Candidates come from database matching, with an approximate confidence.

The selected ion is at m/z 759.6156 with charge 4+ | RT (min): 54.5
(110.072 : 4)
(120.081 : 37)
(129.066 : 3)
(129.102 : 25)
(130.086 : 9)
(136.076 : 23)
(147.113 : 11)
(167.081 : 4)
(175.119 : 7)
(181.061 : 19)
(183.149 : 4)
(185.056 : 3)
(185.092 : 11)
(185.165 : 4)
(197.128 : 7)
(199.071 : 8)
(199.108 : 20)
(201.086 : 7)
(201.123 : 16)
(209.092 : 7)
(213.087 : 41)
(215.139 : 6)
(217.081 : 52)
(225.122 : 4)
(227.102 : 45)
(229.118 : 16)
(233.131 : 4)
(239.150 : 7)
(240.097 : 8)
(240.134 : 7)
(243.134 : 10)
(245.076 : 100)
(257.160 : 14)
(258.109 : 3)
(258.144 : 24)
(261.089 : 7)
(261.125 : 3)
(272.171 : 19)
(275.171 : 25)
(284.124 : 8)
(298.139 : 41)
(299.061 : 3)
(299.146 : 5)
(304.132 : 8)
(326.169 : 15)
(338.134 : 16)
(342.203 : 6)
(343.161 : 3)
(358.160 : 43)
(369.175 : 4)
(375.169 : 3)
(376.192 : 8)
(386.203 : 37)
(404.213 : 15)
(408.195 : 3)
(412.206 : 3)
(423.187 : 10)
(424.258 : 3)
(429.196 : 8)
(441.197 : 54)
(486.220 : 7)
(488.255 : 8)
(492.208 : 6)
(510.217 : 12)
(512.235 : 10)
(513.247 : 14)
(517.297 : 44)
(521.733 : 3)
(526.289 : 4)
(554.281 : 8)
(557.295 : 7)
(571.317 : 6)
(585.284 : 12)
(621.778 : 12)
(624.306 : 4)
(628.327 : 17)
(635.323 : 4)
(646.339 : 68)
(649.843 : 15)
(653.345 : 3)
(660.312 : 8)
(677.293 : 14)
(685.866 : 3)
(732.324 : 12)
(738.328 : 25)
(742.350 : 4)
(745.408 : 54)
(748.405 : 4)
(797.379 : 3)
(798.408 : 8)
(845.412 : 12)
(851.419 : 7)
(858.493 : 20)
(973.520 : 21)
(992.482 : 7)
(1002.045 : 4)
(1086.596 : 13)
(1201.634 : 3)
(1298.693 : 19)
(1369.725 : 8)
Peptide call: DELAGVM[Oxidation]IFSTMEPEAPDLDLVEIEQK, high, 99%
Modified residues: oxidation on M7
Chemical formula: C132H211N29O48S2
Intensity explained: 78%
Source protein: Sorting nexin-9 (SNX9, Q9Y5X1)
Order not fixed by the main ion series: D1-E2, S10-E13, P14-E15
Marked peaks:
120.081	imm(F)
129.066	internal AG
129.102	y1-H2O
130.086	y1-NH3
147.113	y1
185.092	internal PD-CO
199.108	internal EP-CO
201.086	internal EA
201.123	internal DL-CO
209.092	internal EP-H2O
213.087	internal PD
215.139	internal EL-CO
217.081	a2
225.122	internal EL-H2O
227.102	internal EP
229.118	internal DL
233.131	internal M[Oxidation]I-CO
240.097	internal EQ-H2O
243.134	internal EL
245.076	b2
257.160	y2-H2O
258.109	internal EQ
258.144	y2-NH3
261.089	internal ME
261.125	internal M[Oxidation]I
275.171	y2
284.124	internal APD
298.139	internal PEA
304.132	internal GVM[Oxidation]
326.169	internal PDL
342.203	internal LDL
358.160	b3
375.169	internal AGVM[Oxidation]
386.203	y3-H2O
404.213	y3
408.195	internal M[Oxidation]IF
429.196	b4
441.197	internal PDLD
486.220	b5
510.217	internal PEAPD
517.297	y4
554.281	internal PDLDL
557.295	a6
585.284	b6
628.327	y5-H2O
646.339	y5
649.843	y11^2
732.324	b7
745.408	y6
798.408	y14^2
845.412	b8
858.493	y7
973.520	y8
992.482	b9
1086.596	y9
1201.634	y10
1298.693	y11
1369.725	y12

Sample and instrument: The sample comes from Homo sapiens. Protease for the digest: trypsin. Fragment ions were generated by HCD.